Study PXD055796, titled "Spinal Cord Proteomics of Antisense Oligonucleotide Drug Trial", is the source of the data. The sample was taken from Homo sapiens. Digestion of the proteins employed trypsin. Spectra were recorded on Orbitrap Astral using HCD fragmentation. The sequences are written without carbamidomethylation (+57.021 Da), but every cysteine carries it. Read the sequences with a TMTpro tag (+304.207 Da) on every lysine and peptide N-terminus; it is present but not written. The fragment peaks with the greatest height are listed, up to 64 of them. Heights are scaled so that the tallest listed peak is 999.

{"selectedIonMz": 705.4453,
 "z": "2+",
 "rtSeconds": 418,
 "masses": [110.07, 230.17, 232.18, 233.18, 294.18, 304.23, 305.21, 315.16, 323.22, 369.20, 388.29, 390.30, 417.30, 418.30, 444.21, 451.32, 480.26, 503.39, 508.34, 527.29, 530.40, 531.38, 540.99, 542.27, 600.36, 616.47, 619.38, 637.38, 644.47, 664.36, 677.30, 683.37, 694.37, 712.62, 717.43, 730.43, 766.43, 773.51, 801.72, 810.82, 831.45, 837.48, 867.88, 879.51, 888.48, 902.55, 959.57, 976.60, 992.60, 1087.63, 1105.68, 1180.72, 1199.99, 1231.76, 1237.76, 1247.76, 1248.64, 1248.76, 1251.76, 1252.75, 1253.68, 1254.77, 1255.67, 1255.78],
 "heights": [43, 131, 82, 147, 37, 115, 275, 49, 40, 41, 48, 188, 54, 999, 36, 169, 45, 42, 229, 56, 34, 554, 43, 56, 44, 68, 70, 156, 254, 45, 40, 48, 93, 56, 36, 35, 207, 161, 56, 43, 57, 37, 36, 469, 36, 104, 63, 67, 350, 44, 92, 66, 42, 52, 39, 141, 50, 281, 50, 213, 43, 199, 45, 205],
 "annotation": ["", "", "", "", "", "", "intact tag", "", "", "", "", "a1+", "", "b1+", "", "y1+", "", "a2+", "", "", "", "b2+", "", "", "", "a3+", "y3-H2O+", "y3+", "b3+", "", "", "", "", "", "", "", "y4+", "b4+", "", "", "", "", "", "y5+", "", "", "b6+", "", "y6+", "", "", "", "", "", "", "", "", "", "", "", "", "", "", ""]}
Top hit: LLLEGEK
Assignment confidence: 55%
Alternatives: LLLEEGK (prob. 35%)